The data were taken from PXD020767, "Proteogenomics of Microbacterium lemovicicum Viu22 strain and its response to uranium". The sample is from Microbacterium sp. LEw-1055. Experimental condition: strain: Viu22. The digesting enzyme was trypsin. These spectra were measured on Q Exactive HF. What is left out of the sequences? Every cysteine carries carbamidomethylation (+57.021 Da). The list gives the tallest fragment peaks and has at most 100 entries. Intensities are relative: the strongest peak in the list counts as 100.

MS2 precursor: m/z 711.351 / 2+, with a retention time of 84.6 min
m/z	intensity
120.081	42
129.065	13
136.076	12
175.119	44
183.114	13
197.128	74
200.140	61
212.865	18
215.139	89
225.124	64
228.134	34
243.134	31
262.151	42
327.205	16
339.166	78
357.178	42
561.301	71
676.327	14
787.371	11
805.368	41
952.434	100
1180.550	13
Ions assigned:
- y1, 175.119
- y2, 262.151
- y5, 561.301
- y6, 676.327
- y7, 805.368
- y8, 952.434
- b2, 243.134
- b3, 357.178
- b2-H2O, 225.124
- b3-H2O, 339.166
- a2, 215.139
- int(IN-CO), 200.140
- int(IN), 228.134
- immonium F, 120.081
Best match: EINIFEDGLESR (0.99)
Elemental formula: C61H96N16O23; Theoretical neutral mass: 1420.6834 Da; Explained intensity: 82%; Bond coverage: 8 of 11; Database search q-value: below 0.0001; Neutral mass: 1420.687 Da